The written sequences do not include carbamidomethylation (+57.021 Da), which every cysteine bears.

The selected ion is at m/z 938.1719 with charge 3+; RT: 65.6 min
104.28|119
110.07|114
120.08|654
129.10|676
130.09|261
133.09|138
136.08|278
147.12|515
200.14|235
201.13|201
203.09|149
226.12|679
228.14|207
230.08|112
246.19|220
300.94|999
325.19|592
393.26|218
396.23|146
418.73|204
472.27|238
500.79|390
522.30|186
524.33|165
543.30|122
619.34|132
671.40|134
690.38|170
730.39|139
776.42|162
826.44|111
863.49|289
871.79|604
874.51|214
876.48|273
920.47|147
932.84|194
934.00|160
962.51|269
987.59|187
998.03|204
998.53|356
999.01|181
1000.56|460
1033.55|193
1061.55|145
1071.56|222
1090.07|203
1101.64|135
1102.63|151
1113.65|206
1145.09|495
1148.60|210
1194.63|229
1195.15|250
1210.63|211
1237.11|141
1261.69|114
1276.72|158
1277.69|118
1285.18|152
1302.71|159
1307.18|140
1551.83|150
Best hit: KAPQVFFAGN(+0.98)SISSTYLHDLIEFVK
Conf.: 99%
Could also be: -
Elemental formula: C132H198N30O38
Calculated mass: 2811.4483 Da
From protein: Glucose-6-phosphate isomerase (pgi, A0A1D2LA04)
Residues: 109-133
Species: Brochothrix thermosphacta
Order not shown by the fragments: K1-A2, P3-Q4, S13-T15, H18-I21
Assigned peaks:
m/z 147.12: y1
m/z 246.19: y2
m/z 393.26: y3
m/z 522.30: y4
m/z 1000.56: y8
m/z 500.79: y8^2
m/z 1113.65: y9
m/z 1276.72: y10
m/z 1551.83: y13
m/z 776.42: y13^2
m/z 876.48: y15^2
m/z 934.00: y16^2
m/z 962.51: y17^2
m/z 998.03: y18^2
m/z 1071.56: y19^2
m/z 1145.09: y20^2
m/z 1194.63: y21^2
m/z 1307.18: y23^2
m/z 871.79: y23^3
m/z 200.14: b2
m/z 524.33: b5
m/z 671.40: b6
m/z 1061.55: b10
m/z 1148.60: b11
m/z 1261.69: b12
m/z 1210.63: b22^2
m/z 129.10: y1-H2O
m/z 130.09: y1-NH3
m/z 325.19: internal-PQV
m/z 396.23: internal-APQV
m/z 472.27: internal-PQVF
m/z 110.07: immonium H
m/z 120.08: immonium F
m/z 136.08: immonium Y
m/z 998.53: y18^2 isotope

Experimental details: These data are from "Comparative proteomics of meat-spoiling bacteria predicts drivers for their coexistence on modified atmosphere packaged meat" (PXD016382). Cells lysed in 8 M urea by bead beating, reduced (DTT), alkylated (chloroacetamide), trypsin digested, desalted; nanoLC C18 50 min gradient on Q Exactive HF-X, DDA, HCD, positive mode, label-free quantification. Recorded for this sample: material: bacterial cells; medium: meat simulation medium; time: exponential growth phase. The protease used was trypsin. The peptide ions were fragmented by HCD; the mass spectrometer was Q Exactive HF-X.